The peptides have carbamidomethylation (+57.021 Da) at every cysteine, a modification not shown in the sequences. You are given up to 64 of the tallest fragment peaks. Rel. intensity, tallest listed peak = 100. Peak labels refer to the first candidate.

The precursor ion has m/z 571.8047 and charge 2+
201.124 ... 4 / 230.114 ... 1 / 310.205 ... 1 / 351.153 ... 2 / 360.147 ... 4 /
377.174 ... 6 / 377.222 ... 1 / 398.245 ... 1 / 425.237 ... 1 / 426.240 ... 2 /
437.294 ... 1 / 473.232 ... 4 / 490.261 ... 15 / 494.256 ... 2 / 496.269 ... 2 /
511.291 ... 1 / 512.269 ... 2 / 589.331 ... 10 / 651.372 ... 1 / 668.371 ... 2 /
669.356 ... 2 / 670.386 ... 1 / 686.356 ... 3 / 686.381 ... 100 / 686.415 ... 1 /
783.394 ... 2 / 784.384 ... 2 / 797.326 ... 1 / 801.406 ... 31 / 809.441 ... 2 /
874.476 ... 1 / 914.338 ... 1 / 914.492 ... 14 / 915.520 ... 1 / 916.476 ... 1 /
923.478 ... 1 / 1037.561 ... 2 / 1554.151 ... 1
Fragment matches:
377.174  y(3) +SDR
490.261  y(4) +I
589.331  y(5) +V
686.381  y(6) +P
801.406  y(7) +D
914.492  y(8) +L
360.147  y(3)-NH3
473.232  y(4)-NH3
668.371  y(6)-H2O
669.356  y(6)-NH3
783.394  y(7)-H2O
784.384  y(7)-NH3
201.124  a(2)
425.237  int. LDPV
512.269  int. PVISD
Match: DLLDPVISDR
Conf.: 99%
Modified residues: none
Matched intensity: 86%
Backbone bonds with an ion: 6 of 9

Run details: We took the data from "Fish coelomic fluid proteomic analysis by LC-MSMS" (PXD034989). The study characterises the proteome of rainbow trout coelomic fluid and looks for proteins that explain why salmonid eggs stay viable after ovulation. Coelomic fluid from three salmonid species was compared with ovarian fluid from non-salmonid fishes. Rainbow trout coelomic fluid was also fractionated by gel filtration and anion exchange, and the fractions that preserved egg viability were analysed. Digestion protease: trypsin. Mass spectrometer: timsTOF Pro.